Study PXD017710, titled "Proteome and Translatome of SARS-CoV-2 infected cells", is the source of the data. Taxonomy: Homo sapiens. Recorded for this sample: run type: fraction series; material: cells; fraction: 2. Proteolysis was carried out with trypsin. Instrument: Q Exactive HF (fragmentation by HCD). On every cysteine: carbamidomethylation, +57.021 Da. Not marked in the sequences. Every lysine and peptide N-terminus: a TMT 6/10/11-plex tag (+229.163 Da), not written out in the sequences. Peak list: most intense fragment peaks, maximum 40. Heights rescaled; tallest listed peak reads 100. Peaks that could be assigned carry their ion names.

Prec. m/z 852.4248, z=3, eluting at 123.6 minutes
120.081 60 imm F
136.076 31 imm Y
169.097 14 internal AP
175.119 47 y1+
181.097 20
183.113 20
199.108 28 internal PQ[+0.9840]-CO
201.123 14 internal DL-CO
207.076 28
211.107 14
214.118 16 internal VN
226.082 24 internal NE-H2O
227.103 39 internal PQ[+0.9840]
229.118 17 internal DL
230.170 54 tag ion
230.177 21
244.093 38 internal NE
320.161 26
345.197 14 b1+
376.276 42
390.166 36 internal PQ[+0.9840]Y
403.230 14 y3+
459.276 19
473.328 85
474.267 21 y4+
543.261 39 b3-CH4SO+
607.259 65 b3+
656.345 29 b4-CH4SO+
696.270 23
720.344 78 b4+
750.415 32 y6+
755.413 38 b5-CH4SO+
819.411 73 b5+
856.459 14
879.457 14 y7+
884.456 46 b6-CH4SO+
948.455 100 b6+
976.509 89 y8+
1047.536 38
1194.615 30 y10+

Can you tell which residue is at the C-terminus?
R, arginine.

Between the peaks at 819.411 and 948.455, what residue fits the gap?
Difference 129.044, in line with glutamate (E) (residue mass 129.043).

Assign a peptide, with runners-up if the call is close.
DM[+15.9949]DLVEVNEAFAPQ[+0.9840]YLAVER (almost certain)